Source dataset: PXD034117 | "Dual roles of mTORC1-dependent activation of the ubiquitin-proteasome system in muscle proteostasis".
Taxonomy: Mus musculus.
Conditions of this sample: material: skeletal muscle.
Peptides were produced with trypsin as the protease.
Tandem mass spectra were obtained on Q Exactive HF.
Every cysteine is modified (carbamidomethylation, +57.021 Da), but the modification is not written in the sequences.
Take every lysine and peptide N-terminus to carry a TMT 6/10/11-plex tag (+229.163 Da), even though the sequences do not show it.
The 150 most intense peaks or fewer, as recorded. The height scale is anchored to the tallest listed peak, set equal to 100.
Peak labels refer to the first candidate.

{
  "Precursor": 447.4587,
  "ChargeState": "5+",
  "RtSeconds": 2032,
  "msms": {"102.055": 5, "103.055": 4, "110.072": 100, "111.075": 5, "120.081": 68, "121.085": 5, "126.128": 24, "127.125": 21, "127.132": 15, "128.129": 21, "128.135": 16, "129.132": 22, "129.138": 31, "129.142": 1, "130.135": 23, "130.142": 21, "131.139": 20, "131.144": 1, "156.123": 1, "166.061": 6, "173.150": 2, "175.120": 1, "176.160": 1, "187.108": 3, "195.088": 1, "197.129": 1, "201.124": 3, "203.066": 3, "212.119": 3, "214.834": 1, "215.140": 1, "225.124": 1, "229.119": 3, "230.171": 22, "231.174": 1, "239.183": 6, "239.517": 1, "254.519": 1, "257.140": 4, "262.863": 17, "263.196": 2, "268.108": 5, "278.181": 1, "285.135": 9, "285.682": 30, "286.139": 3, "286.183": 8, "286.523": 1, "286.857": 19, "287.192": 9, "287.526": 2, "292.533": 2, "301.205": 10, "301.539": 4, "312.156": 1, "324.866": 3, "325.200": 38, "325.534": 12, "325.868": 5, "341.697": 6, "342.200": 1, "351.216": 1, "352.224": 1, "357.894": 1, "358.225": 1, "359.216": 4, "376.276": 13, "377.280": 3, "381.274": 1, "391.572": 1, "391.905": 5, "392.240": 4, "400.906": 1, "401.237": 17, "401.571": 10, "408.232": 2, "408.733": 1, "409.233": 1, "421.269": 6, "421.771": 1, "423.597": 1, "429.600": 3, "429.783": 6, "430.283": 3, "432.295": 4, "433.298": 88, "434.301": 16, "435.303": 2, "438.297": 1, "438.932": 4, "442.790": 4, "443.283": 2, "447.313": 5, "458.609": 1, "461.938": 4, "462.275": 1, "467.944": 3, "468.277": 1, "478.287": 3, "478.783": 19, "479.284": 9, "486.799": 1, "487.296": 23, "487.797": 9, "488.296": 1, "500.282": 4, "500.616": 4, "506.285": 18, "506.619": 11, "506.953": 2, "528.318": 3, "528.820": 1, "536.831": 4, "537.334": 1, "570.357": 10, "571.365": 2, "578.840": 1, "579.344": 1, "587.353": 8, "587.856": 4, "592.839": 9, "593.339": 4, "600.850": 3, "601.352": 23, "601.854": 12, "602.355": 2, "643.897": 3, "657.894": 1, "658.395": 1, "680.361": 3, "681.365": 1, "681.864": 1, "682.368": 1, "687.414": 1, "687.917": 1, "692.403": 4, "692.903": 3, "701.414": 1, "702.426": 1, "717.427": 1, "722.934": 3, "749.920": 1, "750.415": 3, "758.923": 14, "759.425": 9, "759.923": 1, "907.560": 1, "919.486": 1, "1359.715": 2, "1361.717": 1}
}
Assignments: 376.28 [y1], 433.30 [y2], 570.36 [y3], 285.68 [y3^2], 717.43 [y4], 359.22 [y4^2], 919.49 [y6], 429.78 [b3^2], 286.86 [b3^3], 487.30 [b4^2], 325.20 [b4^3], 536.83 [b5^2], 358.23 [b5^3], 601.35 [b6^2], 401.24 [b6^3], 657.89 [b7^2], 438.93 [b7^3], 701.41 [b8^2], 467.94 [b8^3], 758.92 [b9^2], 506.29 [b9^3], 421.27 [b3-NH3^2], 478.29 [b4-H2O^2], 478.78 [b4-NH3^2], 528.32 [b5-NH3^2], 592.84 [b6-NH3^2], 692.40 [b8-H2O^2], 749.92 [b9-H2O^2], 750.42 [b9-NH3^2], 195.09 [int. HG], 201.12 [int. LS], 203.07 [int. SD], 229.12 [int. VE], 257.14 [int. FH-CO], 285.14 [int. FH], 102.06 [imm(E)], 110.07 [imm(H)], 120.08 [imm(F)], 230.17 [intact tag], 126.13 [reporter], 127.13 [reporter], 127.13 [reporter], 128.13 [reporter], 128.14 [reporter], 129.13 [reporter], 129.14 [reporter], 129.14 [reporter], 130.14 [reporter], 130.14 [reporter], 131.14 [reporter], 131.14 [reporter], 111.08 [imm(H) M+1], 121.09 [imm(F) M+1], 231.17 [intact tag M+1], 286.14 [int. FH M+1], 286.18 [y3^2 M+1], 287.19 [b3^3 M+1], 287.53 [b3^3 M+2], 325.53 [b4^3 M+1], 325.87 [b4^3 M+2], 377.28 [y1 M+1], 401.57 [b6^3 M+1], 421.77 [b3-NH3^2 M+1], 430.28 [b3^2 M+1], 434.30 [y2 M+1], 435.30 [y2 M+2], 468.28 [b8^3 M+1], 479.28 [b4-NH3^2 M+1], 487.80 [b4^2 M+1], 488.30 [b4^2 M+2], 506.62 [b9^3 M+1], 506.95 [b9^3 M+2], 528.82 [b5-NH3^2 M+1], 537.33 [b5^2 M+1], 571.37 [y3 M+1], 593.34 [b6-NH3^2 M+1], 601.85 [b6^2 M+1], 602.36 [b6^2 M+2], 658.40 [b7^2 M+1], 692.90 [b8-H2O^2 M+1], 759.43 [b9^2 M+1], 759.92 [b9^2 M+2]
Hits:
  RKDDVELSDFHGK	confident
Theoretical neutral mass: 2232.2471 Da; Precursor mass error: +4.5 ppm; Share of listed intensity explained: 84%; Bonds covered: 10 of 12; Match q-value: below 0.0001; From protein: Pyruvate dehydrogenase phosphatase regulatory subunit, mitochondrial (Pdpr, Q7TSQ8); Organism: Mus musculus; Observed mass: 2232.257 Da; Order taken from the database: R1-D3